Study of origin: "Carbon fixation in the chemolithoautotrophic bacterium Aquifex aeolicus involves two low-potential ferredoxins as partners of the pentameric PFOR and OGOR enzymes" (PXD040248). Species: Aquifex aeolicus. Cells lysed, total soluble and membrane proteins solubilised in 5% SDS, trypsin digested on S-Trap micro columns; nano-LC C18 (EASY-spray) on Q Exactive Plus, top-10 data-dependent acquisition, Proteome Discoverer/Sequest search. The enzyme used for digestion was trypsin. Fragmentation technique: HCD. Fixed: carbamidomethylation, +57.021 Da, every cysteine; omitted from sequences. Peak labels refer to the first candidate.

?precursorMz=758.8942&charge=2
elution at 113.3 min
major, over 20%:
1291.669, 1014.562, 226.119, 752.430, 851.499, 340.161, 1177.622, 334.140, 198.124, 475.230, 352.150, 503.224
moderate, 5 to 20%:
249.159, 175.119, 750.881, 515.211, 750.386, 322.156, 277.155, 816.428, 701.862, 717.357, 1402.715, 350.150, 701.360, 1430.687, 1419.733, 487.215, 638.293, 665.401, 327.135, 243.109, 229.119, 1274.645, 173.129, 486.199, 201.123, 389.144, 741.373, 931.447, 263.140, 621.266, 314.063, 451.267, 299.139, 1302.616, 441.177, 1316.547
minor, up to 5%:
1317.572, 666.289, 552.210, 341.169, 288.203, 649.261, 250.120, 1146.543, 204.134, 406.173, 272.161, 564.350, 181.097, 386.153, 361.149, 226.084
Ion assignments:
175.119  y(1)
288.203  y(2)
451.267  y(3)
564.350  y(4)
665.401  y(5)
752.430  y(6)
851.499  y(7)
1014.562  y(8)
1177.622  y(9)
1291.669  y(10)
1419.733  y(11)
226.119  b(2)
340.161  b(3)
503.224  b(4)
666.289  b(5)
1274.645  y(10)-NH3
701.360  y(11)-H2O++
486.199  b(4)-NH3
649.261  b(5)-NH3
198.124  a(2)
475.230  a(4)
638.293  a(5)
750.386  parent-NH3++
243.109  QN internal
249.159  LY-CO internal
263.140  YV internal
277.155  LY internal
299.139  YY-CO internal
327.135  YY internal
406.173  QNY internal
441.177  NYY internal
701.862  y(11)-H2O++ M+1
750.881  parent-NH3++ M+1
Proposed peptides:
1) PQNYYVSTLYLR, 0.99
Precursor mass error: +1.1 ppm | Share of listed intensity explained: 75% | Source protein: Uncharacterized protein (aq_199, O66578) | Position in protein: 16-27 | Species: Aquifex aeolicus | Order not shown by the fragments: none